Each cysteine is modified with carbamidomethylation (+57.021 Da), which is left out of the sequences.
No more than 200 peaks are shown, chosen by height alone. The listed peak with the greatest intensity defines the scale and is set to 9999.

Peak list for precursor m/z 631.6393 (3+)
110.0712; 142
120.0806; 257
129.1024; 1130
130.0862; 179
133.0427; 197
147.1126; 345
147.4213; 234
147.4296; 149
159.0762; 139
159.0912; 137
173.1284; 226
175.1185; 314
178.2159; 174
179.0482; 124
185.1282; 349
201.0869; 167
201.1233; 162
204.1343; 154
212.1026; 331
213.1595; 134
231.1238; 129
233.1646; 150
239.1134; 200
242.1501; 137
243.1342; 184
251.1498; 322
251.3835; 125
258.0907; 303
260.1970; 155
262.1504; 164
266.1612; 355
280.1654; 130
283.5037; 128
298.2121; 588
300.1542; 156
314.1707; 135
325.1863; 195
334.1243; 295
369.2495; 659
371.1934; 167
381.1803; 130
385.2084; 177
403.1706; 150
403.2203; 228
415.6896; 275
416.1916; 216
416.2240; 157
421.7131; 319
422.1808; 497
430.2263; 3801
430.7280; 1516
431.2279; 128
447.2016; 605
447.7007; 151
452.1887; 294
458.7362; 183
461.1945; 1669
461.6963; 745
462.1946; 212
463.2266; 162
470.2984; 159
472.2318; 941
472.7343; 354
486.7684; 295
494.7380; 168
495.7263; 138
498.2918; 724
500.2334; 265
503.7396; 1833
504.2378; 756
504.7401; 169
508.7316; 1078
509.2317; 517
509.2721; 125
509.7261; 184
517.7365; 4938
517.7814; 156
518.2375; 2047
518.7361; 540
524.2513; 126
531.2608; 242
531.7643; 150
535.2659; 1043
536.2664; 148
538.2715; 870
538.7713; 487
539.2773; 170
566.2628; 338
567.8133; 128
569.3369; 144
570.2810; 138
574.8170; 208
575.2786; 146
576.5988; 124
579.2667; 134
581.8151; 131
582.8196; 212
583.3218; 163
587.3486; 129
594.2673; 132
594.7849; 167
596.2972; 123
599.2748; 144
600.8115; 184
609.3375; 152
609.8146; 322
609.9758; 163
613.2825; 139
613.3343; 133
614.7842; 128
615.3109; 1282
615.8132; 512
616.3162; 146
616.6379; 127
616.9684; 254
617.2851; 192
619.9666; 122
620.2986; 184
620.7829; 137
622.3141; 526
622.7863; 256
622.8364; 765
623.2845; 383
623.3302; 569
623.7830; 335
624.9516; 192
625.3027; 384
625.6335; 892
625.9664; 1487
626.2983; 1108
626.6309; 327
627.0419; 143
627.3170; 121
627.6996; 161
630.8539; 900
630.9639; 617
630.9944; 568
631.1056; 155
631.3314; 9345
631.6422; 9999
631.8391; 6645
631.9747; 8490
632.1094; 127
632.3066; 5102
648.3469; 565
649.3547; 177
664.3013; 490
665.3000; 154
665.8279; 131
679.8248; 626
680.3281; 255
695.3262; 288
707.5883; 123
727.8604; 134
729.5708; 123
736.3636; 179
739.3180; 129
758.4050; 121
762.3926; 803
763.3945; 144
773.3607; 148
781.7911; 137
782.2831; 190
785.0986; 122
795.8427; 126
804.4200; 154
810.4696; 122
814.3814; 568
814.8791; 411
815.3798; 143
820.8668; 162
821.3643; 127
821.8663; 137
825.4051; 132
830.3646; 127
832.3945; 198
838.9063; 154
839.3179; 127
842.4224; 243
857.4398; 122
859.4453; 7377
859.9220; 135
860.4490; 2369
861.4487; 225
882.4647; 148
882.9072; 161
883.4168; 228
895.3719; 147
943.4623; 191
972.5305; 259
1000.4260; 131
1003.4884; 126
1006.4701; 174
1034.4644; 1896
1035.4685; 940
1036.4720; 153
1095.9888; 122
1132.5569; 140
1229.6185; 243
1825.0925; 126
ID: KHHTCPCLPNLLCSR
Probability: 99%
Precursor error: -0.4 ppm
Matched intensity: 60%
Cleavages seen: 14 of 14
Observed mass: 1891.896 Da
Residues the ladder does not order: none
Identified fragments: 110.0712 Imm-H, 133.0427 Imm-C(cam), 175.1185 y1, 212.1026 internal PN, 239.1134 internal HT, 258.0907 internal CP, 262.1504 y2, 266.1612 b2, 325.1863 internal LPN, 381.1803 b6^2+, 385.2084 b3-H2O, 403.2203 b3, 421.7131 y7-NH3^2+, 422.1808 y3, 430.2263 y7^2+, 430.7280 y7^2+ iso1, 431.2279 y7^2+ iso2, 452.1887 b7-H2O^2+, 461.1945 b7^2+, 461.6963 b7^2+ iso1, 462.1946 b7^2+ iso2, 486.7684 y8^2+, 508.7316 b8-H2O^2+, 509.2317 b8-H2O^2+ iso1, 517.7365 b8^2+, 518.2375 b8^2+ iso1, 518.7361 b8^2+ iso2, 535.2659 y4, 536.2664 y4 iso1, 566.2628 b9^2+, 615.3109 y10^2+, 615.8132 y10^2+ iso1, 616.3162 y10^2+ iso2, 623.2845 b10^2+, 623.7830 b10^2+ iso1, 625.6335 precursor-H2O^3+, 625.9664 precursor-NH3^3+, 626.2983 precursor-NH3^3+ iso1, 626.6309 precursor-NH3^3+ iso2, 631.6422 precursor^3+, 631.9747 precursor^3+ iso1, 632.3066 precursor^3+ iso2, 648.3469 y5, 649.3547 y5 iso1, 664.3013 b5, 665.3000 b5 iso1, 679.8248 b11^2+, 680.3281 b11^2+ iso1, 695.3262 y11^2+, 727.8604 b12-NH3^2+, 736.3636 b12^2+, 762.3926 y6, 763.3945 y6 iso1, 814.3814 y13^2+, 814.8791 y13^2+ iso1, 815.3798 y13^2+ iso2, 842.4224 y7-NH3, 859.4453 y7, 860.4490 y7 iso1, 861.4487 y7 iso2, 882.9072 y14^2+, 883.4168 y14^2+ iso1, 972.5305 y8, 1006.4701 a8, 1034.4644 b8, 1035.4685 b8 iso1, 1036.4720 b8 iso2, 1132.5569 y9, 1229.6185 y10

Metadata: The fragmentation method was HCD. Sample: chemically synthesised peptides.